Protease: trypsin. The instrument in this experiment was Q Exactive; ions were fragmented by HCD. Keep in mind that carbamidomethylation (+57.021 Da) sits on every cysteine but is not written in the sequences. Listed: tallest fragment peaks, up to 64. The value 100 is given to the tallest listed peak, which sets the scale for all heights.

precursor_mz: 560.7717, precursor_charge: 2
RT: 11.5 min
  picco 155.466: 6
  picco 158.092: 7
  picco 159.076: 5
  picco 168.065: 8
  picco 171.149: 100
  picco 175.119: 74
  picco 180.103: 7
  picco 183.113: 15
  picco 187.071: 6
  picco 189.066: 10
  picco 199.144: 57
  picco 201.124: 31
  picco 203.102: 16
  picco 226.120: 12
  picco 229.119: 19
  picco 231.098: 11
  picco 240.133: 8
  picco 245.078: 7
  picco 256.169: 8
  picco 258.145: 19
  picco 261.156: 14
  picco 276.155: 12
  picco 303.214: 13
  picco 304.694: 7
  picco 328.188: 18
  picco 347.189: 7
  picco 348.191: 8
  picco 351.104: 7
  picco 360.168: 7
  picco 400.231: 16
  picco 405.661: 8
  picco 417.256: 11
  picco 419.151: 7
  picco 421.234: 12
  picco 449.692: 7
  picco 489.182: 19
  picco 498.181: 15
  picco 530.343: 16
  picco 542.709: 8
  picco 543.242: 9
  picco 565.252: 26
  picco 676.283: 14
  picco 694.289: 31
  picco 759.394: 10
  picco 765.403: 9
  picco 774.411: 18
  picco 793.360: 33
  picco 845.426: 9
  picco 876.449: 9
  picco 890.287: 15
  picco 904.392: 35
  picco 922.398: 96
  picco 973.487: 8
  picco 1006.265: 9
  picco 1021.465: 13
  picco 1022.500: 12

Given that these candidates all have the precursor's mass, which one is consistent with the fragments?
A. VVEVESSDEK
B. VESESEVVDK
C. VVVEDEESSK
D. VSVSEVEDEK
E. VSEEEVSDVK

A, namely VVEVESSDEK.

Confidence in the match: confident
Matched peaks: 171.149 = a2, 199.144 = b2, 201.124 = internal VE-CO, 229.119 = internal VE, 245.078 = internal DE, 258.145 = y2-H2O, 276.155 = y2, 328.188 = b3, 565.252 = y5, 676.283 = y6-H2O, 694.289 = y6, 793.360 = y7, 904.392 = y8-H2O, 922.398 = y8, 1021.465 = y9